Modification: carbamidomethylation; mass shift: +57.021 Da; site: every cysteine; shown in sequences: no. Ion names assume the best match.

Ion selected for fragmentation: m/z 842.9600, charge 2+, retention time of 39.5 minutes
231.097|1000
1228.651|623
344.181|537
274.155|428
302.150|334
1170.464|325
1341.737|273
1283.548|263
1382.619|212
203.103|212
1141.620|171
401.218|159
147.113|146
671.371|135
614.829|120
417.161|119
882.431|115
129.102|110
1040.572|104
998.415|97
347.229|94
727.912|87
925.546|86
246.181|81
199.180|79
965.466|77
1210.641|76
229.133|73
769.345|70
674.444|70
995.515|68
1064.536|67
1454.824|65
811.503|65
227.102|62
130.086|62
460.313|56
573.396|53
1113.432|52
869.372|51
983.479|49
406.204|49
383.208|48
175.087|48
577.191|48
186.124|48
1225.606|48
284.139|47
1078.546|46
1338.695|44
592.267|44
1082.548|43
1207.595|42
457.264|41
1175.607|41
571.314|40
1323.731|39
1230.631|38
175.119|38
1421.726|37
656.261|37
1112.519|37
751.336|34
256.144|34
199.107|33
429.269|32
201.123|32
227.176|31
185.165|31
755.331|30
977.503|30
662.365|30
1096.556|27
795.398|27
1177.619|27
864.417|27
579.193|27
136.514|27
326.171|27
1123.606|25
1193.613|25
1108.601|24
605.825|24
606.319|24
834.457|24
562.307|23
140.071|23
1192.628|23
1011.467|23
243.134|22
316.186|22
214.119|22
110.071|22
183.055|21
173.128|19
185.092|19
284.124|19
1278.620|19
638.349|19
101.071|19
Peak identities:
y1 +K: 147.113
y2 +V: 246.181
y3 +T: 347.229
y4 +L: 460.313
y5 +L: 573.396
y6 +T: 674.444
y7 +H: 811.503
y8 +N: 925.546
y9 +D: 1040.572
y10 +T: 1141.620
y10²⁺: 571.314
y11 +S: 1228.651
y11²⁺: 614.829
y12 +I: 1341.737
y12²⁺: 671.371
y13 +I: 1454.824
y13²⁺: 727.912
b2 +TE: 231.097
b3 +I: 344.181
b4 +I: 457.264
b9: 1011.467
b10 +T: 1112.519
b11 +L: 1225.606
b12 +L: 1338.695
y1-H2O: 129.102
y1-NH3: 130.086
y10-H2O: 1123.606
y10-H2O²⁺: 562.307
y11-H2O: 1210.641
y11-H2O²⁺: 605.825
y11-NH3²⁺: 606.319
y12-H2O: 1323.731
y12-H2O²⁺: 662.365
b3-H2O: 326.171
b11-H2O: 1207.595
b13-H2O: 1421.726
a2: 203.103
a3: 316.186
a4: 429.269
a9: 983.479
int(IS-CO): 173.128
int(II-CO): 199.180
int(IS): 201.123
int(II): 227.176
int(EI): 243.134
imm(H): 110.071
Assignment: TEIISTDNHTLLTVK
How sure: 99%
Mods: none | Formula: C73H125N19O26 | Precursor mass error: +0.7 ppm | Backbone bonds with an ion: 13 of 14 | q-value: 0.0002 | Measured neutral mass: 1683.905 Da | Residues the ladder does not order: T1-E2

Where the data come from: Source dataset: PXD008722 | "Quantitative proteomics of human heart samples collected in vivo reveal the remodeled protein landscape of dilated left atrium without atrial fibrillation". Sample origin: Homo sapiens. Sample details: material: right atrium biopsy; clinical group: mitral valve regurgitation; fraction: 1. Proteins were subjected to digestion with trypsin. Mass spectrometer: Q Exactive. Fragmentation method: HCD.